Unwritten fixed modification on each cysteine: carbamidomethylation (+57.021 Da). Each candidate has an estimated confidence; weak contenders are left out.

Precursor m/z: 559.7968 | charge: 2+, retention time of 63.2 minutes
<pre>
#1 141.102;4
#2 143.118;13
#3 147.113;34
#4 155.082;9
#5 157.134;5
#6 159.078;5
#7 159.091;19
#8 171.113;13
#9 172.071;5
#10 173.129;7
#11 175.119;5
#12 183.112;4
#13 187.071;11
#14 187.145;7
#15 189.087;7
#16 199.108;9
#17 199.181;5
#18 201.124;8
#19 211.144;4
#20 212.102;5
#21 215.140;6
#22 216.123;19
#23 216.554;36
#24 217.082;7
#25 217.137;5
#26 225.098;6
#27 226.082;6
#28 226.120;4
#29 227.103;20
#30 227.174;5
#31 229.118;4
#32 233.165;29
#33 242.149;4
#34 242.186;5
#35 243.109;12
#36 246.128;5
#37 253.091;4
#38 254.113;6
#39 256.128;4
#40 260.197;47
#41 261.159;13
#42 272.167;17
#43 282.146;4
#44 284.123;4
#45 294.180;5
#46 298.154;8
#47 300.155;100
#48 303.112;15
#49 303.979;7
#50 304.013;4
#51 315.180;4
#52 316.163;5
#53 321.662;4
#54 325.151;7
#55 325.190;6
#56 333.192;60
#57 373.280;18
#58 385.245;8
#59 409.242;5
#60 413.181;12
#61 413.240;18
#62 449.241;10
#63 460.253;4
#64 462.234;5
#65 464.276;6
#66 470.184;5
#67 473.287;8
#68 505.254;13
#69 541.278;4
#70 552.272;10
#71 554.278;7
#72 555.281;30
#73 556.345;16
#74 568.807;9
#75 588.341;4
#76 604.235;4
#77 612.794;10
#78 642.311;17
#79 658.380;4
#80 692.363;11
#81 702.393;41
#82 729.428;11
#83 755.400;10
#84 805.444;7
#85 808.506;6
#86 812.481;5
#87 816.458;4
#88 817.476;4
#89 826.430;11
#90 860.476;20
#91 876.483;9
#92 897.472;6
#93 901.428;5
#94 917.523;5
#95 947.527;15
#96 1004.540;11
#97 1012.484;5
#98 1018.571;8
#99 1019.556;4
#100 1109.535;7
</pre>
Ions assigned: 147.113 y1 +K, 692.363 y6, 805.444 y7 +L, 876.483 y8 +A, 947.527 y9 +A, 1004.540 y10 +G, 172.071 b2 +NG, 243.109 b3 +A, 812.481 y8-CH4SO, 225.098 b3-H2O, 226.082 b3-NH3
Proposed peptides:
1) NGAALDILGM[Oxidation]K - highly likely, 90%
Elemental formula: C47H83N13O16S | Precursor mass error: -1.0 ppm | Backbone bonds with an ion: 6 of 10 | Measured neutral mass: 1117.579 Da

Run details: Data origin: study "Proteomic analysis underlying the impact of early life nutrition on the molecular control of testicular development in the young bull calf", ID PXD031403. Source species: Bos taurus. Conditions of this sample: material: testes parenchyma. The proteins had been digested by trypsin. Note that the data were acquired on Q Exactive with HCD fragmentation.